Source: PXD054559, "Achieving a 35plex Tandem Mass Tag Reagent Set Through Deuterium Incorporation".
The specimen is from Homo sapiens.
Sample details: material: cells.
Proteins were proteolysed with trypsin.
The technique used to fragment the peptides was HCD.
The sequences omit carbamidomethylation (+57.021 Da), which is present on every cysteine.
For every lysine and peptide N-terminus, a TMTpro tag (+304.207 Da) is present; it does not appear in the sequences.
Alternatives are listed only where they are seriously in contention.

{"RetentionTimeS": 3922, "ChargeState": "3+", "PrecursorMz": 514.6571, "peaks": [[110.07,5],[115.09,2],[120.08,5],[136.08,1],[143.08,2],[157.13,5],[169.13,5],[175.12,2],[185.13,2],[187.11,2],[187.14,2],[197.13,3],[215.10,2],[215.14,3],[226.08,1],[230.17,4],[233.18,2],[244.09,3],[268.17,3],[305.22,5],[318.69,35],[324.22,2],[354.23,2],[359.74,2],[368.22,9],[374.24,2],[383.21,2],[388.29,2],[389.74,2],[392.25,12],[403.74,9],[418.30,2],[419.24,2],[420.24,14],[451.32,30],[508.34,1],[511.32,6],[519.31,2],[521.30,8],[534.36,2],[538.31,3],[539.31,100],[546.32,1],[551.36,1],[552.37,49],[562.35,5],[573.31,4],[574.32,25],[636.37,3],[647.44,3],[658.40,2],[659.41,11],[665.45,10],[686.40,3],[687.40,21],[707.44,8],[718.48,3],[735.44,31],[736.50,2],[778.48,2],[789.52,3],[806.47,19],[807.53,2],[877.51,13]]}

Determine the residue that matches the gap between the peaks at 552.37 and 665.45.
Here the gap is 113.08, a match for leucine or isoleucine (L/I) with its residue mass of 113.08.

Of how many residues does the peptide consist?
9 residues long.

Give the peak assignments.
539.31  b2
552.37  y2
735.44  b4
451.32  y1
806.47  b5
877.51  b6
392.25  b1
665.45  y3
521.30  b2-H2O
707.44  a4
511.32  a2
157.13  AL-CO internal
305.22  tag ion
120.08  imm(F)
169.13  PV-CO internal
197.13  PV internal
647.44  y3-H2O
718.48  y4-H2O
268.17  PVA internal
636.37  b3
789.52  y5-H2O
215.14  LT internal
534.36  y2-H2O
807.53  y5
778.48  a5
115.09  AA-CO internal
359.74  y4-H2O²⁺
143.08  AA internal
185.13  AL internal
324.22  y3-H2O²⁺
187.14  LT-CO internal

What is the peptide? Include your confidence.
1) SFPVAALTK, probability 0.99

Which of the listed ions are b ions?
b1, b2, b3, b4, b5 and b6.